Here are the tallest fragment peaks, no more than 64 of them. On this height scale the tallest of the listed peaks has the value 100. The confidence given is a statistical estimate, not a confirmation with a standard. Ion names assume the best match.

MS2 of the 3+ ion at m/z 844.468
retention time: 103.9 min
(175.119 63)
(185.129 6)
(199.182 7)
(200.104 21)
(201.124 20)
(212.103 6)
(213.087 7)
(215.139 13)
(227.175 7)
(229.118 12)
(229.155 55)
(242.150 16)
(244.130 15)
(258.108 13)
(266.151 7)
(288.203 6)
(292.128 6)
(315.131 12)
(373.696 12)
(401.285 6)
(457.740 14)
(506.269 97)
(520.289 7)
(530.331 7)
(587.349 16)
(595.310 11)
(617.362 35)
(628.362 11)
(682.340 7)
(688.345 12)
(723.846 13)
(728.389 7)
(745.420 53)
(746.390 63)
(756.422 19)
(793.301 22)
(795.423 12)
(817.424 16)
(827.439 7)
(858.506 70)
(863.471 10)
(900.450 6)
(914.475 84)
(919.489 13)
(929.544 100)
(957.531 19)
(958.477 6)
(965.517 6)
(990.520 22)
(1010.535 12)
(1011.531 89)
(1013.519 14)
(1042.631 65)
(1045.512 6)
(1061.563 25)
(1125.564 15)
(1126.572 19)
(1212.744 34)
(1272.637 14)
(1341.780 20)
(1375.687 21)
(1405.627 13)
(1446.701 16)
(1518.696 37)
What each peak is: 175.119: y(1); 185.129: int LA; 199.182: int LL-CO; 200.104: int AQ; 215.139: b(2); 227.175: int LL; 242.150: int LQ; 244.130: int DK; 258.108: int QE; 288.203: y(2); 292.128: int QY; 315.131: int QEG; 401.285: y(3); 530.331: y(4); 595.310: b(11) 2+; 617.362: y(5); 628.362: b(6); 688.345: b(13) 2+; 728.389: y(6)-NH3; 745.420: y(6); 756.422: b(7); 858.506: y(7); 919.489: b(8); 929.544: y(8); 957.531: b(18) 2+; 990.520: b(9); 1042.631: y(9); 1061.563: b(10); 1212.744: y(11); 1341.780: y(12); 1375.687: b(13)
Sequence: ITDKGLQYAAQEGLLALQSELLR as its M+1 isotope (highly likely, 90%)
PTMs: none
Formula: C112H188N30O36
Calculated monoisotopic mass: 2529.3803 Da
From protein: Lipopolysaccharide-binding protein (LBP, P18428)
Protein positions: 34-56
Observed mass: 2530.382 Da (M+1 peak)

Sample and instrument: Sample: Homo sapiens. Experimental condition: material: lung tissue; clinical group: adjacent non-malignant lung tissue; method: nanoLC-MS/MS, Q Exactive Plus, data-dependent, label-free. For digestion, trypsin was used. For these spectra the fragmentation method was HCD.